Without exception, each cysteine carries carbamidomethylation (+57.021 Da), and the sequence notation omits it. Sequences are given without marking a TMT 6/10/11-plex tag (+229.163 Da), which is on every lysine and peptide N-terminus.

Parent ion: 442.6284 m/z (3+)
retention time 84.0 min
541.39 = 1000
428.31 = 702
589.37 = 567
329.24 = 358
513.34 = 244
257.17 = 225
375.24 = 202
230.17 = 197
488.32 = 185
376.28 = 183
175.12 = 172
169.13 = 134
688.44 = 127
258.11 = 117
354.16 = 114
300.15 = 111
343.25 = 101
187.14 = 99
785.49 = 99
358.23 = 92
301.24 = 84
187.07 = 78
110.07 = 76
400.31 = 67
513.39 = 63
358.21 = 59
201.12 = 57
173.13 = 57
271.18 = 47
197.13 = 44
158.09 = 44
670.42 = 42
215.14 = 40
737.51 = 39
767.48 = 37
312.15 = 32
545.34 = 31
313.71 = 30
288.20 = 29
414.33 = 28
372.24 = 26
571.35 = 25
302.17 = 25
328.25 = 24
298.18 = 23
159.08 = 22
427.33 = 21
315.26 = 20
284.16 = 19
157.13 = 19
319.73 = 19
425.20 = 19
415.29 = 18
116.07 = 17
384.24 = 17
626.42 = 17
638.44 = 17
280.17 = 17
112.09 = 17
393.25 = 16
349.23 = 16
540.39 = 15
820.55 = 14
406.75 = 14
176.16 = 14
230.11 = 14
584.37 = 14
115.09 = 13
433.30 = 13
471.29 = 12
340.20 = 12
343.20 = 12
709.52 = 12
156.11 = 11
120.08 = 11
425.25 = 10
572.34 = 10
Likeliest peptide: VVLPVTLSLR (99%)
Monoisotopic mass: 1324.8645 Da
Error: -0.9 ppm
Matched intensity: 72%
Bonds covered: 9 of 9
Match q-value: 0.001
Neutral mass: 1324.863 Da
Annotated peaks: 541.39 b(3), 428.31 b(2), 589.37 y(5), 329.24 b(1), 375.24 y(3), 230.17 whole tag, 488.32 y(4), 175.12 y(1), 169.13 int. PV-CO, 688.44 y(6), 187.14 int. TL-CO, 785.49 y(7), 301.24 a(1), 400.31 a(2), 513.39 a(3), 358.21 y(3)-NH3, 201.12 int. VT, 173.13 int. VT-CO, 271.18 y(2)-NH3, 197.13 int. PV, 158.09 y(1)-NH3, 670.42 y(6)-H2O, 215.14 int. TL, 737.51 b(5), 767.48 y(7)-H2O, 288.20 y(2), 571.35 y(5)-H2O, 302.17 int. TLS, 298.18 int. PVT, 284.16 int. TLS-H2O, 384.24 y(7)-H2O 2+, 638.44 b(4), 280.17 int. PVT-H2O, 112.09 Imm-R-NH3, 393.25 y(7) 2+, 820.55 b(6)-H2O, 471.29 y(4)-NH3, 709.52 a(5), 572.34 y(5)-NH3

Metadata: The biological source of the sample is Synechococcus elongatus PCC 7942 = FACHB-805. Conditions of this sample: strain: PCC 7942; time: dusk; extract: soluble supernatant fraction. The proteins underwent trypsin digestion. The measurements used Orbitrap Fusion Lumos as the mass spectrometer and HCD for fragmentation.